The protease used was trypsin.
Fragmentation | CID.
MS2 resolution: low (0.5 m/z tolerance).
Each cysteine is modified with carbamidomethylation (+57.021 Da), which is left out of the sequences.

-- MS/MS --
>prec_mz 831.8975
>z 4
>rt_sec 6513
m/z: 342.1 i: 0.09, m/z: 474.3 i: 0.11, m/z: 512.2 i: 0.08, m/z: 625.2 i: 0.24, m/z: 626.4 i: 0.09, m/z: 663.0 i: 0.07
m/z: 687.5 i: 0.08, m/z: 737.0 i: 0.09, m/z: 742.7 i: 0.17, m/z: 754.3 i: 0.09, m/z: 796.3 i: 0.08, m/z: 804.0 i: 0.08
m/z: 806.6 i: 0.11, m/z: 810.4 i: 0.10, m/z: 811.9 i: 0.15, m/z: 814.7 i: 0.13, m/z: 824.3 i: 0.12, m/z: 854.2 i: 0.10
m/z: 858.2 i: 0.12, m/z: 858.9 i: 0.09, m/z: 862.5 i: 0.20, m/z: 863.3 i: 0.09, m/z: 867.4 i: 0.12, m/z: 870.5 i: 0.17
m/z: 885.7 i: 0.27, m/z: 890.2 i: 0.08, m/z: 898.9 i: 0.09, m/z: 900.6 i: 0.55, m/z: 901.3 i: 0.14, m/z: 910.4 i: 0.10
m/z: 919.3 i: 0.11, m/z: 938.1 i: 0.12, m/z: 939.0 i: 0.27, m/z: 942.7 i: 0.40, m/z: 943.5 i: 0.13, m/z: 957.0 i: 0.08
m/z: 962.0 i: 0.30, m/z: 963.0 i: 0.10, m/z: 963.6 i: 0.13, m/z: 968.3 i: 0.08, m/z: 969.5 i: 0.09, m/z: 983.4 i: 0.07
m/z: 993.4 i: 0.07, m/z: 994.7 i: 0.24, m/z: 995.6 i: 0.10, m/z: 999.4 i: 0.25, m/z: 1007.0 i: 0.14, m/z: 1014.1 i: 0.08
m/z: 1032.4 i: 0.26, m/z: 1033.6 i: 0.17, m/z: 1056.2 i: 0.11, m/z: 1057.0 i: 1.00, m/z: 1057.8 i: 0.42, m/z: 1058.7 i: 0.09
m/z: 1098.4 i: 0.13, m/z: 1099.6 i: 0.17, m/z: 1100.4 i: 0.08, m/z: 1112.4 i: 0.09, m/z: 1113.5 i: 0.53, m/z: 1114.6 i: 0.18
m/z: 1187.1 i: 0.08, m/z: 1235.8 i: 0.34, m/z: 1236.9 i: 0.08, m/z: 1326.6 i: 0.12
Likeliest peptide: VEIVAINDPFIDLNYMVYMFQ(deam)YDSTHGK selected as M+1
Confidence in the match: 45%
Runners-up: VEIVAINDPFIDLN(deam)YMVYMFQYDSTHGK selected as M+1 (prob. 40%)
Peak identities (top candidate): 885.7 -> y14^2, 942.7 -> y15^2, 999.4 -> y16^2, 1057.0 -> y17^2, 1113.5 -> y18^2, 1187.1 -> y19^2, 1235.8 -> y20^2, 824.3 -> y20^3, 900.6 -> y22^3, 962.0 -> y24^3, 342.1 -> b3, 625.2 -> b6, 1326.6 -> b12, 858.9 -> b15^2, 919.3 -> y8-NH3, 512.2 -> b5 or y5-NH3, 626.4 -> b6 13C